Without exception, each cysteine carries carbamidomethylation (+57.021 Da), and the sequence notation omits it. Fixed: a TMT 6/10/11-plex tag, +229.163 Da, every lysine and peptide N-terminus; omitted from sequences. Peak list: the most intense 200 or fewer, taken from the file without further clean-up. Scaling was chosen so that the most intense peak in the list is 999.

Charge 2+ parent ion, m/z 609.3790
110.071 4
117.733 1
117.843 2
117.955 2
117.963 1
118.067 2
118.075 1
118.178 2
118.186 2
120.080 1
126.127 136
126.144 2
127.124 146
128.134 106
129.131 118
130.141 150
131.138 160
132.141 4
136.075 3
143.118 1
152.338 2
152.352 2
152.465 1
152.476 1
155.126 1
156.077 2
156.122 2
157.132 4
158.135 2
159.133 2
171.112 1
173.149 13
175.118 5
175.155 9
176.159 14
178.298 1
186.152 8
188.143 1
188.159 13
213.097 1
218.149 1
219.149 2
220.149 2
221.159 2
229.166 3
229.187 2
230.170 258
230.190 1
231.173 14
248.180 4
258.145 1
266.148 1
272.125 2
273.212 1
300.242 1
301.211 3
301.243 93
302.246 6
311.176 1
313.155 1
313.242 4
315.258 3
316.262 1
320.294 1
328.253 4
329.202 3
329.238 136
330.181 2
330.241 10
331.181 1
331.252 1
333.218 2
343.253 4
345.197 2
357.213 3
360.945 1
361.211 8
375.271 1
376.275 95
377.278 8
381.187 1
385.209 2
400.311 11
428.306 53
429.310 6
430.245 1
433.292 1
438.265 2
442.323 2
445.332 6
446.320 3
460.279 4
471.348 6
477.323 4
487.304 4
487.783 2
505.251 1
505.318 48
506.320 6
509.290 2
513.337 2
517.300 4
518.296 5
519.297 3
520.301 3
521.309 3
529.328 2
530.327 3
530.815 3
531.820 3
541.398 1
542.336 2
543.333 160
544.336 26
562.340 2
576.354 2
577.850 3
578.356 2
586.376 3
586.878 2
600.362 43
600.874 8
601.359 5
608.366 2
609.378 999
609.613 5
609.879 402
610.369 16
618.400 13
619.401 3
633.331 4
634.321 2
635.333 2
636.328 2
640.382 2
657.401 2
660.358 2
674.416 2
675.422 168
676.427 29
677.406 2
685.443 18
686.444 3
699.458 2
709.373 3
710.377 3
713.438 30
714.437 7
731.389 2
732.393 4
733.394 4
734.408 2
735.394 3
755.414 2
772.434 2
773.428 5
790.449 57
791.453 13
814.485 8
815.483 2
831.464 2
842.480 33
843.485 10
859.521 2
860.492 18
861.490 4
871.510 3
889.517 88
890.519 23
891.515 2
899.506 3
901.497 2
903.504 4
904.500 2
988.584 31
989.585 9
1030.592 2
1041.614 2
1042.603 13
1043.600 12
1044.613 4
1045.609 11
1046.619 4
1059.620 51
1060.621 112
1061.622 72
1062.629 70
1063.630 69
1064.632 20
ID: VVDGLEK [99%]
Calculated monoisotopic mass: 1216.7433 Da; Precursor mass error: +0.1 ppm; Bonds covered: 6 of 6; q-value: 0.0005; Observed mass: 1216.743 Da
Peaks accounted for:
m/z 376.28: y1+
m/z 505.32: y2+
m/z 618.40: y3+
m/z 675.42: y4+
m/z 790.45: y5+
m/z 889.52: y6+
m/z 329.24: b1+
m/z 428.31: b2+
m/z 543.33: b3+
m/z 713.44: b5+
m/z 842.48: b6+
m/z 487.30: y2-H2O+
m/z 772.43: y5-H2O+
m/z 773.43: y5-NH3+
m/z 871.51: y6-H2O+
m/z 301.24: a1+
m/z 400.31: a2+
m/z 685.44: a5+
m/z 814.49: a6+
m/z 609.38: p++
m/z 143.12: internal GL-CO
m/z 171.11: internal GL
m/z 272.13: internal VDG
m/z 385.21: internal VDGL
m/z 230.17: tag ion
m/z 126.13: tag reporter
m/z 127.12: tag reporter
m/z 128.13: tag reporter
m/z 129.13: tag reporter
m/z 130.14: tag reporter
m/z 131.14: tag reporter
m/z 132.14: tag reporter M+1
m/z 231.17: tag ion M+1
m/z 302.25: a1+ M+1
m/z 330.24: b1+ M+1
m/z 377.28: y1+ M+1
m/z 429.31: b2+ M+1
m/z 506.32: y2+ M+1
m/z 544.34: b3+ M+1
m/z 609.88: p++ M+1
m/z 619.40: y3+ M+1
m/z 676.43: y4+ M+1
m/z 686.44: a5+ M+1
m/z 714.44: b5+ M+1
m/z 791.45: y5+ M+1
m/z 815.48: a6+ M+1
m/z 843.49: b6+ M+1
m/z 890.52: y6+ M+1
m/z 891.52: y6+ M+2

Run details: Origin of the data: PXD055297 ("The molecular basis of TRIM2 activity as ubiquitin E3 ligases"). Species listed for the study: Homo sapiens and Mus musculus. Sample details: method: TMT isobaric labelling, high pH reversed-phase fractionation, nanoLC-MS/MS DDA; fraction: fraction 11. The protease here was trypsin. Fragment ions were generated by HCD.